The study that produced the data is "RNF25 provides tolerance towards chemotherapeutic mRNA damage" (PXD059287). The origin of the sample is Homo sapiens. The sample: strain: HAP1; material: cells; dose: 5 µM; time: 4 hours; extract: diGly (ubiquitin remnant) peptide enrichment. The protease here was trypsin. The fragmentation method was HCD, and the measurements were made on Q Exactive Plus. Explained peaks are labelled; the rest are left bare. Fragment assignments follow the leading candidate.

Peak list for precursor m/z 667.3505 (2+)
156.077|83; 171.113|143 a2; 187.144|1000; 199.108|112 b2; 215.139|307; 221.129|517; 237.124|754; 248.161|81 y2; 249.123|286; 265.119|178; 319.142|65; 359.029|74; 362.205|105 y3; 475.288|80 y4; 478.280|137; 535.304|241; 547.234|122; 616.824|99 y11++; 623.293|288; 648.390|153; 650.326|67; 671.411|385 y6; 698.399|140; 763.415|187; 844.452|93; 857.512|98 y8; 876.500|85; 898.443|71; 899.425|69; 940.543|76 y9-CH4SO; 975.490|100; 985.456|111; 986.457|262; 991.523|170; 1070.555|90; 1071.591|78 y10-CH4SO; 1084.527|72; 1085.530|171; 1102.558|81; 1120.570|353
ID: TPMM[Oxidation]SVPVLNTK
Estimated confidence: 0.60
Other contenders: TPM[Oxidation]MSVPVLNTK [0.30]
Organism: Homo sapiens
Precursor neutral mass: 1332.686 Da